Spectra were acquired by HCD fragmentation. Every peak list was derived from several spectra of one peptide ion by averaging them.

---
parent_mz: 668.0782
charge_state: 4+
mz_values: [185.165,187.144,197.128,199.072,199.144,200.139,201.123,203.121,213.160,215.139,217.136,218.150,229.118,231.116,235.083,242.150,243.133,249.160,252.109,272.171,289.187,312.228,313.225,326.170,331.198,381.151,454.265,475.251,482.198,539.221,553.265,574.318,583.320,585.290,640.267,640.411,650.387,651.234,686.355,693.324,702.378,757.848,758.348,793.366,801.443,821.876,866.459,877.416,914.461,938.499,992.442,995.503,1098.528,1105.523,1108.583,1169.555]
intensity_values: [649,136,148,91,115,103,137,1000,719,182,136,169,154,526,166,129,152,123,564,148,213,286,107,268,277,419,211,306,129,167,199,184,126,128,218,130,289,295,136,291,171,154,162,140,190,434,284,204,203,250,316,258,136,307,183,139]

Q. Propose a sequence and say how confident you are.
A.
#1 VLVVGDMAELGAESEAC(+57.02)HVQVGEAAK [99%]

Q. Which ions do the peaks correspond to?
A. {"a2": 185.165, "y2-H2O": 200.139, "y2-NH3": 201.123, "b2": 213.160, "y2": 218.150, "internal LGA": 242.150, "y3": 289.187, "b3": 312.228, "b3 13C": 313.225, "y5": 475.251, "y6": 574.318, "y11²⁺": 585.290, "y13²⁺": 693.324, "y7": 702.378, "y14²⁺": 757.848, "y14²⁺ 13C": 758.348, "y15²⁺": 793.366, "y8": 801.443, "y16²⁺": 821.876, "b9": 914.461, "y9": 938.499, "y10": 1098.528}

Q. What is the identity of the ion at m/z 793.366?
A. The ion y15²⁺ gives the peak at m/z 793.366; it corresponds to the last 15 residues (AESEACHVQVGEAAK), charge 2+.

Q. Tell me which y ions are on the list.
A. y2, y3, y5, y6, y7, y8, y9, y10, y11, y13, y14, y15 and y16.

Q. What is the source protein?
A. UDP-N-acetylmuramoyl-tripeptide--D-alanyl-D-alanine ligase (murF, P11880), residues 355 to 380.